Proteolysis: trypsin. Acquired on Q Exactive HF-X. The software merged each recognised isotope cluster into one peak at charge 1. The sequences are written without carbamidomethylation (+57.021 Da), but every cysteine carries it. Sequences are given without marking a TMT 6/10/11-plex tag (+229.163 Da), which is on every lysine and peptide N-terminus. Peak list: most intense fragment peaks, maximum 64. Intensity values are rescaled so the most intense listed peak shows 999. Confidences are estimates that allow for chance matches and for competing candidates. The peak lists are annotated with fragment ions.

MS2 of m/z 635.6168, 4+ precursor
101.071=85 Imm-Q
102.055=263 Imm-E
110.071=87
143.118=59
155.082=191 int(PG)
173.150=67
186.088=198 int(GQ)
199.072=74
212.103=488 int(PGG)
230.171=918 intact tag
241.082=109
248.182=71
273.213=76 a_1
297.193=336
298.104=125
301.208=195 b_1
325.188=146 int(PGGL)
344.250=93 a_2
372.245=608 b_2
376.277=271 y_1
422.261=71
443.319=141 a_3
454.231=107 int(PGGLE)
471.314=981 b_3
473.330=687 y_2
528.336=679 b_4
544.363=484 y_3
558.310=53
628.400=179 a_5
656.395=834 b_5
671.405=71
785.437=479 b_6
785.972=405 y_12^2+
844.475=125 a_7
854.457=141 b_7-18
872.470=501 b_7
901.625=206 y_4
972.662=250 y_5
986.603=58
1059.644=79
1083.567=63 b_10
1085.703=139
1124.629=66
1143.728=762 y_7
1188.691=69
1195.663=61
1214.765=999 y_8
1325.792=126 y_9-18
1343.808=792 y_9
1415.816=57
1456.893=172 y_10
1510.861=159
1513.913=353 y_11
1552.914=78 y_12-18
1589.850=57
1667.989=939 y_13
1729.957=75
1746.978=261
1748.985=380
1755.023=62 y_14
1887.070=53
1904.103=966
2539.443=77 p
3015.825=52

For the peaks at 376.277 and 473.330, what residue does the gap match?
The spacing comes out at 97.053. That corresponds to proline (P), residue mass 97.053.

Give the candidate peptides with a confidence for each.
AAVGQESPGGLEAGNAKAPK (confident, 99%)

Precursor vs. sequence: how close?
That is an error of +0.3 ppm, since the calculated m/z is 635.6166.